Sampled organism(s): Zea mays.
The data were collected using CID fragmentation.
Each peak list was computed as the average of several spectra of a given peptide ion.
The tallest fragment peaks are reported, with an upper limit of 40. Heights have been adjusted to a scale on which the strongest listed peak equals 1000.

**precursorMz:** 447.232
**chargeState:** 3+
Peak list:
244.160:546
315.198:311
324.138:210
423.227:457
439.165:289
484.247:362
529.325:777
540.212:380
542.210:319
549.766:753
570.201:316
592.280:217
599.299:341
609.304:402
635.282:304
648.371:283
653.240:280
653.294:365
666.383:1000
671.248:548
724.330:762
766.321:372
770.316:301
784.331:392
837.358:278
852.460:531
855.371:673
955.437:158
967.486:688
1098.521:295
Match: AAVMDWHTLAPK 0.99
Matched intensity: 58%; Backbone bonds with an ion: 8 of 11; Residues the ladder does not order: T8-L9, P11-K12
Marked peaks: y2 244.160; y3 315.198; y5 529.325; y6 666.383; y7 852.460; y8 967.486; y8^2+ 484.247; y9 1098.521; y9^2+ 549.766; y10^2+ 599.299; y6-H2O 648.371; int. WH 324.138; int. HTLA 423.227; int. DWH 439.165; int. DWHT 540.212; int. MDWH 570.201